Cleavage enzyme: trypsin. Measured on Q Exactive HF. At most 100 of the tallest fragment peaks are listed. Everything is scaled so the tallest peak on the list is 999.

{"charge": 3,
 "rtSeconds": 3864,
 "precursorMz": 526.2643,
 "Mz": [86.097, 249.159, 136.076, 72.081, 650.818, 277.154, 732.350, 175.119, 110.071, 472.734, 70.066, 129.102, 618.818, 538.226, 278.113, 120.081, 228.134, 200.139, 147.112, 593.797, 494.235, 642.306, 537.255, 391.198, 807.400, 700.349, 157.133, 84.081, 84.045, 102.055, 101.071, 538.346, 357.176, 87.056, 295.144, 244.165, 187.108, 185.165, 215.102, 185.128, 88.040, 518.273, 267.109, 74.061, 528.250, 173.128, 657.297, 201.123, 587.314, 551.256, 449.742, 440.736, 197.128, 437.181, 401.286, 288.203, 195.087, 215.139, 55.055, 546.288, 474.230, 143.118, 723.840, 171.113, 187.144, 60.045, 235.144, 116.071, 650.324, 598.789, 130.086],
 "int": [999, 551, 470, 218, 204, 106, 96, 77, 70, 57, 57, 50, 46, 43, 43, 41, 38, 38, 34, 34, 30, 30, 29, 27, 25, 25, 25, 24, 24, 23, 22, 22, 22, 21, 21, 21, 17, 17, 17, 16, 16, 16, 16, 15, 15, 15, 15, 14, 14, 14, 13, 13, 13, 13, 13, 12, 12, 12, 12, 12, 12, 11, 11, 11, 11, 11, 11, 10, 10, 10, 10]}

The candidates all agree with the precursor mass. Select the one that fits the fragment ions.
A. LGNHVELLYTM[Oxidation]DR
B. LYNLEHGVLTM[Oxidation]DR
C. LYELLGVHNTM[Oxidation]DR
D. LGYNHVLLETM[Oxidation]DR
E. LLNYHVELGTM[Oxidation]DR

The answer is B. Matched b and y fragment ions: 6 for A, 11 for B, 6 for C, 5 for D and 5 for E.

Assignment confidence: 0.99
What each peak is: 175.119 y1 +R; 437.181 y3 +M[Oxidation]D; 538.226 y4 +T; 807.400 y7 +GVL; 472.734 y8^2 +H; 537.255 y9^2 +E; 593.797 y10^2 +L; 650.818 y11^2 +N; 732.350 y12^2 +Y; 277.154 b2 +LY; 391.198 b3 +N; 474.230 y4-64; 587.314 y5-64; 440.736 y8-64^2; 528.250 y9-18^2; 618.818 y11-64^2; 642.306 y11-17^2; 700.349 y12-64^2; 723.840 y12-17^2; 249.159 a2; 187.144 int. LT-28; 195.087 int. HG; 197.128 int. LT-18; 200.139 int. NL-28; 215.139 int. LT; 228.134 int. NL; 267.109 int. EH; 278.113 int. YN; 357.176 int. NLE; 494.235 int. NLEH; 72.081 imm V; 74.061 imm T; 84.045 imm E-18; 86.097 imm L/I; 87.056 imm N; 88.040 imm D; 102.055 imm E; 110.071 imm H; 136.076 imm Y